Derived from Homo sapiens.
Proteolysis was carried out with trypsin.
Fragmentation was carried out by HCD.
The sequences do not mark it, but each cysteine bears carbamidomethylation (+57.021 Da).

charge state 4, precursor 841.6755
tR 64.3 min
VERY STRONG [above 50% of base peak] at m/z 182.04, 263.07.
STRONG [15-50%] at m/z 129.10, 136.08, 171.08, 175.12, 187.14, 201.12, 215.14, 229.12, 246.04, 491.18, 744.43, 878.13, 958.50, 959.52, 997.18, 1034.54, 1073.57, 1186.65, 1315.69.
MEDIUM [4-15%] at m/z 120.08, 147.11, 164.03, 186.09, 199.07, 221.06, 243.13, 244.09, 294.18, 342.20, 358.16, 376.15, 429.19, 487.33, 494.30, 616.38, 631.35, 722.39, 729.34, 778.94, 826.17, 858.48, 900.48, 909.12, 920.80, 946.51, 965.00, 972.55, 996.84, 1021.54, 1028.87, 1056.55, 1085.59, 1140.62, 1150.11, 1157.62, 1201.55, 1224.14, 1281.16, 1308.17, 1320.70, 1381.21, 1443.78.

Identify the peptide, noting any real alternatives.
* DM(ox)IDLEANFEKIENELKEINTNQEALKR: 0.99

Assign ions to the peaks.
- b2, 263.07
- y9, 1073.57
- y25 3+ isotope, 997.18
- y11, 1315.69
- y1, 175.12
- LE-CO internal, 215.14
- ID internal, 229.12
- y8, 959.52
- ID-CO internal, 201.12
- y10, 1186.65
- b4, 491.18
- y6, 744.43
- y24 3+, 958.50
- y26 3+, 1034.54
- y17 2+, 1021.54
- EN internal, 244.09
- y25 3+, 996.84
- y16 2+, 965.00
- y4, 487.33
- immonium F, 120.08
- b2-CH4SO, 199.07
- LE internal, 243.13
- y7, 858.48
- y23 3+, 920.80
- y18 2+, 1085.59
- y12 2+, 722.39
- DLE internal, 358.16
- y5, 616.38
- b3, 376.15
- y13 2+, 778.94
- y12, 1443.78
- y19 2+, 1150.11
- IDL internal, 342.20
- DLEA internal, 429.19
- y9-NH3, 1056.55
- AN internal, 186.09
- y15 2+, 900.48

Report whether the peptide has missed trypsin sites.
3; cleavage was missed after K11, K17 and K27.

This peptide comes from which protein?
V-type proton ATPase 116 kDa subunit a 1 (ATP6V0A1, Q93050), residues 93 to 120.

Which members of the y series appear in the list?
y1, y4, y5, y6, y7, y8, y9, y10, y11, y12, y13, y15, y16, y17, y18, y19, y23, y24, y25 and y26.

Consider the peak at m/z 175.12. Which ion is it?
At m/z 175.12: y1, corresponding to the last residue (R), charge 1+.